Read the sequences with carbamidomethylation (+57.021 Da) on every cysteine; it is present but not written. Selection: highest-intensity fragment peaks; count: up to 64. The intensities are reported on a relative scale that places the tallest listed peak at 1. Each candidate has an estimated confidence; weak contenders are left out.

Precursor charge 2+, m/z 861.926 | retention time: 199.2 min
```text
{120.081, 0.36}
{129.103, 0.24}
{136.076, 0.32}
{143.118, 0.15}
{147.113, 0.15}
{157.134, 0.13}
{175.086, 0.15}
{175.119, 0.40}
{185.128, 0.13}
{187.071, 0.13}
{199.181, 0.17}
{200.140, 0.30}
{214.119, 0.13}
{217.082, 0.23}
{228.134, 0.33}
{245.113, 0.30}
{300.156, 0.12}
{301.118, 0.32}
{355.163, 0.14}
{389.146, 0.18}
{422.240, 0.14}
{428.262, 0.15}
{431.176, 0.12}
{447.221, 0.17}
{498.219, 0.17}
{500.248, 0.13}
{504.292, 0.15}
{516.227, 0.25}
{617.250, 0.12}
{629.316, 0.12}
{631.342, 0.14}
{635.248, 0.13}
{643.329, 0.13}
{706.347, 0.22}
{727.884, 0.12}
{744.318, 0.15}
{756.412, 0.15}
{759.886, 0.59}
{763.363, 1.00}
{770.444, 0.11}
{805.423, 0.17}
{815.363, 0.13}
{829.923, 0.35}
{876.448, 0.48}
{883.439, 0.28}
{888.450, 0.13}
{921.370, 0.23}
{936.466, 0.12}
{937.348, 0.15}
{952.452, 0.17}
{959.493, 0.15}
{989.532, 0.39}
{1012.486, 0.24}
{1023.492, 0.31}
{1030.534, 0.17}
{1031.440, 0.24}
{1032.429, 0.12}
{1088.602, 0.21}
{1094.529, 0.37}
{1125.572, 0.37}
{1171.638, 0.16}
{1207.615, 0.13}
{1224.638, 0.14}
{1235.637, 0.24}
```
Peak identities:
y1 147.11
y3 422.24
y6 763.36
y7 876.45
y8 989.53
y9 1088.60
y10 1235.64
b2 187.07
b3 389.15
b5 635.25
y1-H2O 129.10
y10-CH4SO 1171.64
y12-H2O^2 759.89
parent-CH4SO^2 829.92
F immonium 120.08
Matches:
#1 ADW(+15.99)VM(+15.99)VLLPDEFQK (highly likely)
Modifications: oxidation on W3 and oxidation on M5
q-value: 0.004
Measured neutral mass: 1721.837 Da
Order not fixed by the main ion series: A1-D2, P9-E11, F12-Q13

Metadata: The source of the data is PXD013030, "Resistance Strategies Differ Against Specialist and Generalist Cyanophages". Recorded for this sample: organism: Synechococcus; treatment: cyanophage infection. The protein sample was treated with trypsin for digestion. MS instrument: Q Exactive | fragmentation: HCD.